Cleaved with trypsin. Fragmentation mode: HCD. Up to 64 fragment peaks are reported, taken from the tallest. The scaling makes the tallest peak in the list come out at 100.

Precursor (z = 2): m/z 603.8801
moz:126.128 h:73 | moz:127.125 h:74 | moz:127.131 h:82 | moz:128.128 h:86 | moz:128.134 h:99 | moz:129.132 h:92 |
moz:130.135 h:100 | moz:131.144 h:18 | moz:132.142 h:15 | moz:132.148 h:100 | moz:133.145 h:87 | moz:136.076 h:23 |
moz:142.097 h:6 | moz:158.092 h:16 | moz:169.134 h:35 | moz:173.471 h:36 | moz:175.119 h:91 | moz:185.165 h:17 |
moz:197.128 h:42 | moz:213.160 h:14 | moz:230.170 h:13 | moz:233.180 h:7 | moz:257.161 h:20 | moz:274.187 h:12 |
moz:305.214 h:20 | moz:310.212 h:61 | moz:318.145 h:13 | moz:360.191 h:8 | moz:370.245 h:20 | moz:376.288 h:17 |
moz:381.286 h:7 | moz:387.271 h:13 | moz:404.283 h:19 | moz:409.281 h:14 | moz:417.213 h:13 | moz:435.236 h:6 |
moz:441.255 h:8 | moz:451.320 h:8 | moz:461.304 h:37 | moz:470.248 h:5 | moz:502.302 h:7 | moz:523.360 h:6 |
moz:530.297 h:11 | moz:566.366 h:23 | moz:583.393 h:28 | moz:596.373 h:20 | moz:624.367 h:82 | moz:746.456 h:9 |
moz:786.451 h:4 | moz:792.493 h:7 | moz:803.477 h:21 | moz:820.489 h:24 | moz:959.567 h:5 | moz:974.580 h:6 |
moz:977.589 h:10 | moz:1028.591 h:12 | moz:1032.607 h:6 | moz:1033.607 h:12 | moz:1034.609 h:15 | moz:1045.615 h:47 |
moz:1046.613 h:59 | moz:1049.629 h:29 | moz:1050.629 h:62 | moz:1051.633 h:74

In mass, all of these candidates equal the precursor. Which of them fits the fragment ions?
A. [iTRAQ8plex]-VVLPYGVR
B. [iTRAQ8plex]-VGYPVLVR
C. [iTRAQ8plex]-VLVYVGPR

Answer: B
Matched b and y ion counts: 5 for A, 10 for B and 4 for C.

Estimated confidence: confident
Fragment matches: imm. Y (136.08) | y1-NH3 (158.09) | y1 (175.12) | y2-NH3 (257.16) | y2 (274.19) | tag ion (305.21) | internal PVL (310.21) | internal GYP (318.15) | internal YPV (360.19) | y3-NH3 (370.25) | a1 (376.29) | y3 (387.27) | b1 (404.28) | internal PVLV (409.28) | internal GYPV (417.21) | b2 (461.30) | y5-NH3 (566.37) | y5 (583.39) | a3 (596.37) | b3 (624.37) | y6 (746.46) | y7-NH3 (786.45) | a5 (792.49) | y7 (803.48) | b5 (820.49)